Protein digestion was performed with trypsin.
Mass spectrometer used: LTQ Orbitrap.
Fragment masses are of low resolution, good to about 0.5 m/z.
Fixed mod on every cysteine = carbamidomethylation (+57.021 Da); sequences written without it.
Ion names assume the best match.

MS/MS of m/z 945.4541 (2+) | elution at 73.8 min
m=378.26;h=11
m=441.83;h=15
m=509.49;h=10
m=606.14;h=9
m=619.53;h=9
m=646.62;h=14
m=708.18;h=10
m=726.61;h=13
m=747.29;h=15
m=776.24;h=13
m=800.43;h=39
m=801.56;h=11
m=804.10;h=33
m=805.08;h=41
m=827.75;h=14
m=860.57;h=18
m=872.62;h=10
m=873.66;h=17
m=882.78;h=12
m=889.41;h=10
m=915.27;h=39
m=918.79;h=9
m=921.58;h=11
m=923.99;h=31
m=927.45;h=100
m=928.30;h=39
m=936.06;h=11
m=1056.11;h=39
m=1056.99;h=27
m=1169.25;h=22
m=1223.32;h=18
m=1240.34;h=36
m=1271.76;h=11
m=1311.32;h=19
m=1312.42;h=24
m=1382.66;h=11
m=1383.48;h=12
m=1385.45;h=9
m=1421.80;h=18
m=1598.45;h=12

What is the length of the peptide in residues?
16 residues.

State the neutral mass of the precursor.
In daltons, 1888.894, from (m/z − 1.00728) × 2.

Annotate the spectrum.
805.08 (y6) | 1056.11 (y8) | 1169.25 (y9) | 1240.34 (y10) | 1311.32 (y11) | 1382.66 (y12) | 1598.45 (y14) | 923.99 (y7-H2O) | 1223.32 (y10-NH3) | 747.29 (y13-H2O^2+) | 936.06 (precursor-H2O^2+) | 1056.99 (y8 isotope) | 1383.48 (y12 isotope)

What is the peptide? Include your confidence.
YQSEAAALNHWLQCAK, very strong, 99%

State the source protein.
Nesprin-1 (Syne1, Q6ZWR6), residues 6803 to 6818.

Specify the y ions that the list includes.
y6, y8, y9, y10, y11, y12 and y14.

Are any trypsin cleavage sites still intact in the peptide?
Count: 0.